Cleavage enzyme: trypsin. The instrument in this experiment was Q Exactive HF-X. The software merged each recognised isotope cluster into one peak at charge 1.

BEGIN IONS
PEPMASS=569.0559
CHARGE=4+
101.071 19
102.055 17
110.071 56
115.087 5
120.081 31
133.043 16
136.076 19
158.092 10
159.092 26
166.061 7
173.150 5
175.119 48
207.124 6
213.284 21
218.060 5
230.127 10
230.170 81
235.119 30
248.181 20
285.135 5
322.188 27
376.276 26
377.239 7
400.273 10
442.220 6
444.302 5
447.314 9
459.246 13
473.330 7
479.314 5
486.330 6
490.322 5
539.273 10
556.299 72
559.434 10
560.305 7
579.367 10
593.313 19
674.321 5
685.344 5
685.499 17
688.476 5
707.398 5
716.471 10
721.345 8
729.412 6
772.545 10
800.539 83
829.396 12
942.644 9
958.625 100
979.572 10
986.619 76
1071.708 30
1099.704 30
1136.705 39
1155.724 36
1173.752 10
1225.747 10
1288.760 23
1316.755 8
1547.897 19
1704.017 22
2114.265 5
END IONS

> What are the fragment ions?
175.119 y1 +R; 322.188 y2 +F; 459.246 y3 +H; 230.127 y3++; 556.299 y4 +P; 685.344 y5 +E; 829.396 y7 +GS; 800.539 b3 +(tmt)-K(tmt)VN; 986.619 b4 +W; 1099.704 b5 +I; 1316.755 b7 +GC(cam); 158.092 y1-NH3; 442.220 y3-NH3; 539.273 y4-NH3; 559.434 a1; 772.545 a3; 958.625 a4; 1071.708 a5; 1288.760 a7; 207.124 int(PH-CO); 218.060 int(GC(cam)); 235.119 int(PH); 285.135 int(HF); 101.071 imm. Q; 102.055 imm. E; 110.071 imm. H; 120.081 imm. F; 133.043 imm. C(cam); 159.092 imm. W; 230.170 cleaved tag

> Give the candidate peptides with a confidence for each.
  (tmt)-K(tmt)VNWIGC(cam)QGSEPHFR: 99%

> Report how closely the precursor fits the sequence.
From the calculated m/z, 569.0558, an error of +0.2 ppm follows.

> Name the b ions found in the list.
b3, b4, b5 and b7.

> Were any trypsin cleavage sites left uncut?
Cleavage did not occur after K1; the total is 1.